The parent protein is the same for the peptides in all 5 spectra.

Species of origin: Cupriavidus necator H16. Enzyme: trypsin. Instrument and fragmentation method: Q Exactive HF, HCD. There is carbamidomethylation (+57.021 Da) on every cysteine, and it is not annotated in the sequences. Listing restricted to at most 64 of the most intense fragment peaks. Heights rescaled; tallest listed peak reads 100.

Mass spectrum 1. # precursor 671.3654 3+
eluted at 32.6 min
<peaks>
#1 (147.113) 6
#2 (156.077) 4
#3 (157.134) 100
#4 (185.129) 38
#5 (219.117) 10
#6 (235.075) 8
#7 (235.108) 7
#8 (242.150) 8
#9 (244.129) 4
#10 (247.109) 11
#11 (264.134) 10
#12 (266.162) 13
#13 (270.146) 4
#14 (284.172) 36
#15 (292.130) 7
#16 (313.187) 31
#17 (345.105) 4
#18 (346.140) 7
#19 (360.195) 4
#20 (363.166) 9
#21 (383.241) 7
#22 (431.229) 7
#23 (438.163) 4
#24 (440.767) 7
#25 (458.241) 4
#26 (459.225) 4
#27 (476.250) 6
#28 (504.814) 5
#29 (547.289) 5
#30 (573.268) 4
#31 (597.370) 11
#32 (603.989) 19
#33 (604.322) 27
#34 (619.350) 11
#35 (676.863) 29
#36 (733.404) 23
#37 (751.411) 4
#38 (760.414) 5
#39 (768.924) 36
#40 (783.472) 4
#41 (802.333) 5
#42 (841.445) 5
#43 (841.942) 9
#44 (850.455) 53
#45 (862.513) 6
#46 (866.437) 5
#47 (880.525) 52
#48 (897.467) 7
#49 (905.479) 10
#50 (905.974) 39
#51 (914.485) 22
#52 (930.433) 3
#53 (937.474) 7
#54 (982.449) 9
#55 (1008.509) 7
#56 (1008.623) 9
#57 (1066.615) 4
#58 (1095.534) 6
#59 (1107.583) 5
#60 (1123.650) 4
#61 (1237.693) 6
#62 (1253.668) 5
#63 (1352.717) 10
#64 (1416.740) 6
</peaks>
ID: AIQYAIDNDKPSVTLVHK
P(correct): 0.99
Fragment matches:
m/z 147.113: y1
m/z 157.134: a2
m/z 185.129: b2
m/z 235.108: internal YA
m/z 242.150: internal IQ
m/z 244.129: internal DK
m/z 264.134: internal QY-28
m/z 266.162: y2-18
m/z 284.172: y2
m/z 292.130: internal QY
m/z 313.187: b3
m/z 345.105: internal DND
m/z 363.166: internal QYA
m/z 383.241: y3
m/z 440.767: y8^2
m/z 458.241: b4-18
m/z 459.225: b4-17
m/z 476.250: b4
m/z 504.814: y9^2
m/z 547.289: b5
m/z 597.370: y5
m/z 619.350: y11^2
m/z 676.863: y12^2
m/z 733.404: y13^2
m/z 760.414: y14-17^2
m/z 768.924: y14^2
m/z 783.472: y7
m/z 841.445: y15-18^2
m/z 841.942: y15-17^2
m/z 850.455: y15^2
m/z 862.513: y8-18
m/z 880.525: y8
m/z 905.479: y16-18^2
m/z 905.974: y16-17^2
m/z 914.485: y16^2
m/z 1008.623: y9
m/z 1123.650: y10
m/z 1237.693: y11
m/z 1352.717: y12

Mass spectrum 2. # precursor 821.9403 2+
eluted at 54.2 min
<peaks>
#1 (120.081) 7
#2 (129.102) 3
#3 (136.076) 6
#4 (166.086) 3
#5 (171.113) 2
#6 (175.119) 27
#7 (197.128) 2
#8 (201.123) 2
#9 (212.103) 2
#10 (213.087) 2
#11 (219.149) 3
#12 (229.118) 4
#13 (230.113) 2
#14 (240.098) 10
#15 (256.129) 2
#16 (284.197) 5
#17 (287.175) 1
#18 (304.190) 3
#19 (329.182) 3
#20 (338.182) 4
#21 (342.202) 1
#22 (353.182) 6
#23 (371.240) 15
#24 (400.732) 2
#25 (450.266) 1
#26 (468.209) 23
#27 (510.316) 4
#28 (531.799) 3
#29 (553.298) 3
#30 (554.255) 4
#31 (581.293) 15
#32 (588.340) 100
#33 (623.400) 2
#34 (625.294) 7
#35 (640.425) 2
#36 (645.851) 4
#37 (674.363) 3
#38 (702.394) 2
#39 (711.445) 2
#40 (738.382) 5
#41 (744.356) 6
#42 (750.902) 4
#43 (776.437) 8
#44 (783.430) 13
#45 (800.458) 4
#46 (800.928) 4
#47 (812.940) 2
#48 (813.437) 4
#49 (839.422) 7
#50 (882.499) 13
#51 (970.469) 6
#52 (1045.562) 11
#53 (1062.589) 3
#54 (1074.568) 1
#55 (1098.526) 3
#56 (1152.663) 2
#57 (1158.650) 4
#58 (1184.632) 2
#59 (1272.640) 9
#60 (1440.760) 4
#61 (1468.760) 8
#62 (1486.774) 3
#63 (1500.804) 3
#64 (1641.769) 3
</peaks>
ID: (-17.03)-QQLDLYVCLRPVR
P(correct): 0.99
Fragment matches:
m/z 136.076: imm. Y
m/z 175.119: y1
m/z 197.128: internal PV
m/z 201.123: internal LD-28
m/z 212.103: a2
m/z 229.118: internal LD
m/z 240.098: b2
m/z 342.202: internal LDL
m/z 353.182: b3
m/z 371.240: y3
m/z 400.732: y6^2
m/z 450.266: y7^2
m/z 468.209: b4
m/z 510.316: y4-17
m/z 531.799: y8^2
m/z 553.298: a5
m/z 581.293: b5
m/z 588.340: y9^2
m/z 623.400: y5-17
m/z 640.425: y5
m/z 645.851: y10^2
m/z 702.394: y11^2
m/z 744.356: b6
m/z 783.430: y6-17
m/z 800.458: y6
m/z 812.940: prec-18^2
m/z 813.437: prec-18^2 iso1
m/z 882.499: y7-17
m/z 1045.562: y8-17
m/z 1062.589: y8
m/z 1098.526: b9-18
m/z 1158.650: y9-17
m/z 1272.640: b10
m/z 1440.760: a12
m/z 1468.760: b12

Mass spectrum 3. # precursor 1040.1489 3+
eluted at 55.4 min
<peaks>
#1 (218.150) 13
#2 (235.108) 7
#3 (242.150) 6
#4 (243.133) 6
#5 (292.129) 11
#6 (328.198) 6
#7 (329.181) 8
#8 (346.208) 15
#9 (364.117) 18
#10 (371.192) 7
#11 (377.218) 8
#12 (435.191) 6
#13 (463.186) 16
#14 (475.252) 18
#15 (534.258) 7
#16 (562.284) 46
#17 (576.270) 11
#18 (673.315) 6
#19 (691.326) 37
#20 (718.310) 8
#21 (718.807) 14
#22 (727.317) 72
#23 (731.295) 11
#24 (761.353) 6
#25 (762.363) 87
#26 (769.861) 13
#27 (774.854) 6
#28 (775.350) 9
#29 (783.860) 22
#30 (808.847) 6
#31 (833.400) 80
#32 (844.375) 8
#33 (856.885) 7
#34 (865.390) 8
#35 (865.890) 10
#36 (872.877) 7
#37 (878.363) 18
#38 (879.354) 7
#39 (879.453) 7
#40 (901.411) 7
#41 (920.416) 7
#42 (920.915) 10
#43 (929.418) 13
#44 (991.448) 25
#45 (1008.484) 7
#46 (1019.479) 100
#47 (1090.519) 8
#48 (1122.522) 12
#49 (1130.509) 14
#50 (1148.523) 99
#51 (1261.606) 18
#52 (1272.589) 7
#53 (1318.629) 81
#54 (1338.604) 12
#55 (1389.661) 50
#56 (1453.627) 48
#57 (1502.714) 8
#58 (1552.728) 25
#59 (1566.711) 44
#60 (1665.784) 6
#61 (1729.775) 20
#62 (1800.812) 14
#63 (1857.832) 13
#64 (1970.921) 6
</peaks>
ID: TDM(+15.99)VIFRENSEDIYAGIEWAAESEQAK
P(correct): 0.99
Fragment matches:
m/z 218.150: y2
m/z 235.108: internal YA
m/z 242.150: internal AGI
m/z 243.133: internal IE
m/z 292.129: internal YAG
m/z 328.198: y3-18
m/z 329.181: y3-17
m/z 346.208: y3
m/z 364.117: b3
m/z 371.192: internal AGIE
m/z 435.191: a4
m/z 463.186: b4
m/z 475.252: y4
m/z 562.284: y5
m/z 576.270: b5
m/z 673.315: y6-18
m/z 691.326: y6
m/z 718.310: b12-18^2
m/z 718.807: b12-17^2
m/z 727.317: b12^2
m/z 762.363: y7
m/z 774.854: b13-18^2
m/z 775.350: b13-17^2
m/z 783.860: b13^2
m/z 833.400: y8
m/z 856.885: b14-17^2
m/z 865.390: b14^2
m/z 865.890: b14^2 iso1
m/z 920.416: b16-18^2
m/z 920.915: b16-17^2
m/z 929.418: b16^2
m/z 991.448: b8-17
m/z 1008.484: b8
m/z 1019.479: y9
m/z 1122.522: b9
m/z 1130.509: y10-18
m/z 1148.523: y10
m/z 1261.606: y11
m/z 1318.629: y12
m/z 1338.604: b11
m/z 1389.661: y13
m/z 1453.627: b12
m/z 1502.714: b13-64
m/z 1552.728: y14
m/z 1566.711: b13
m/z 1665.784: b14-64
m/z 1729.775: b14
m/z 1800.812: b15
m/z 1857.832: b16
m/z 1970.921: b17

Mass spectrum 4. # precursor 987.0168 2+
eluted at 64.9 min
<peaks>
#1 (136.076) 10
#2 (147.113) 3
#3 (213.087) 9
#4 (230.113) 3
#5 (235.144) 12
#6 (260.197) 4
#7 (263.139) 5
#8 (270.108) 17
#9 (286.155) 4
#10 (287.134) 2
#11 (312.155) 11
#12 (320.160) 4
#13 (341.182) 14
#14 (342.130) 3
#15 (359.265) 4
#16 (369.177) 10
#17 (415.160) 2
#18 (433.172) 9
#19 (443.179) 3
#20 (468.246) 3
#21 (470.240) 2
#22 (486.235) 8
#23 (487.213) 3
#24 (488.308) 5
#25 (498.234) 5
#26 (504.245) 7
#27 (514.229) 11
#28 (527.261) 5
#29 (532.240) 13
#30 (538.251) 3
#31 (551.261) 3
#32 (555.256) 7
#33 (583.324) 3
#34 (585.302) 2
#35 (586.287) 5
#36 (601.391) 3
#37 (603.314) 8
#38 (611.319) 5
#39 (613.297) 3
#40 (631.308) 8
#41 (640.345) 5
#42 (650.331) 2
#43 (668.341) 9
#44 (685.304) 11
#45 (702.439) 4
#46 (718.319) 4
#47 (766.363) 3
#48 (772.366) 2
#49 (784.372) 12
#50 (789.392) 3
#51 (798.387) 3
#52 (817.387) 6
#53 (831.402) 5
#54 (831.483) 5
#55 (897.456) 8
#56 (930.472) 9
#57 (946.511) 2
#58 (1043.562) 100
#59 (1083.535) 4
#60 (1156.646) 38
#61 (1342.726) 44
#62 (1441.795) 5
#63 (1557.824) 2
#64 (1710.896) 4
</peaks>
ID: VYGPDVWLPDETLEVLK
P(correct): 0.99
Fragment matches:
m/z 136.076: imm. Y
m/z 147.113: y1
m/z 213.087: internal PD
m/z 235.144: a2
m/z 260.197: y2
m/z 263.139: b2
m/z 270.108: internal GPD
m/z 286.155: internal VW
m/z 312.155: internal PDV
m/z 320.160: b3
m/z 342.130: internal PDE
m/z 359.265: y3
m/z 369.177: internal GPDV
m/z 433.172: internal YGPD
m/z 443.179: internal PDET
m/z 488.308: y4
m/z 498.234: internal PDVW
m/z 504.245: a5
m/z 514.229: b5-18
m/z 532.240: b5
m/z 601.391: y5
m/z 603.314: a6
m/z 611.319: internal PDVWL
m/z 613.297: b6-18
m/z 631.308: b6
m/z 685.304: internal PDETLE
m/z 702.439: y6
m/z 789.392: a7
m/z 817.387: b7
m/z 831.483: y7
m/z 930.472: b8
m/z 946.511: y8
m/z 1043.562: y9
m/z 1156.646: y10
m/z 1342.726: y11
m/z 1441.795: y12
m/z 1710.896: y15

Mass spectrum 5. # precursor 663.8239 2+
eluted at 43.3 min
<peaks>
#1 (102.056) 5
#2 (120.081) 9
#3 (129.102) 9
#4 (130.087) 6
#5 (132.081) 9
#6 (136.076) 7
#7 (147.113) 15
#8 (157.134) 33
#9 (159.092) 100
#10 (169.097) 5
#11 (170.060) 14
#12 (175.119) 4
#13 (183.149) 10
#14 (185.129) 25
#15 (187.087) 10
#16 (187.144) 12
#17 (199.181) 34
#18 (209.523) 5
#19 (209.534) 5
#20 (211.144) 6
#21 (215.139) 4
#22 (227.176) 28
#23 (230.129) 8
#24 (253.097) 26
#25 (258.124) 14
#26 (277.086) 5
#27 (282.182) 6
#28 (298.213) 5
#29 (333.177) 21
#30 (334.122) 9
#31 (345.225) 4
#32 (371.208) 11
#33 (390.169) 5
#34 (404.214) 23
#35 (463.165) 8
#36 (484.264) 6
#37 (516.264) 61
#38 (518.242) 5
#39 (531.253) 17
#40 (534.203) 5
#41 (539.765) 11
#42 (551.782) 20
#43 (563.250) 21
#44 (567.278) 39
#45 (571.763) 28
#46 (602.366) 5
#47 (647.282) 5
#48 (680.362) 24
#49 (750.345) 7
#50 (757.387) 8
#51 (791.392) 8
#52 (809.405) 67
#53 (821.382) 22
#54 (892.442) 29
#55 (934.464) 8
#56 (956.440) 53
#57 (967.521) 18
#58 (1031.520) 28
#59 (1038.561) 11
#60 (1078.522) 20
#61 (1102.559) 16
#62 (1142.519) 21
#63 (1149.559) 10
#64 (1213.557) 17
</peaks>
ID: IAWM(+15.99)EIYAGEK
P(correct): 0.99
Fragment matches:
m/z 102.056: imm. E
m/z 129.102: y1-18
m/z 130.087: y1-17
m/z 136.076: imm. Y
m/z 147.113: y1
m/z 157.134: a2
m/z 159.092: imm. W
m/z 185.129: b2
m/z 230.129: internal AW-28
m/z 258.124: internal AW
m/z 277.086: internal M(+15.99)E
m/z 333.177: y3
m/z 334.122: internal WM(+15.99)
m/z 371.208: b3
m/z 390.169: internal M(+15.99)EI
m/z 404.214: y4
m/z 463.165: internal WM(+15.99)E
m/z 518.242: b4
m/z 534.203: internal AWM(+15.99)E
m/z 539.765: y9-64^2
m/z 563.250: y9-17^2
m/z 567.278: y5
m/z 571.763: y9^2
m/z 647.282: b5
m/z 680.362: y6
m/z 791.392: y7-18
m/z 809.405: y7
m/z 892.442: y8-64
m/z 956.440: y8
m/z 1078.522: y9-64
m/z 1142.519: y9
m/z 1149.559: y10-64
m/z 1213.557: y10

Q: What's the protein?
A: Isocitrate dehydrogenase [NADP] (icd1, Q0K790).

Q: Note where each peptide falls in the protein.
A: IAWMEIYAGEK (63-73), VYGPDVWLPDETLEVLK (77-93), QQLDLYVCLRPVR (120-132), TDMVIFRENSEDIYAGIEWAAESEQAK (147-173), AIQYAIDNDKPSVTLVHK (213-230).

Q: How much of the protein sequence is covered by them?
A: 21% of the protein: 86 of 416 residues.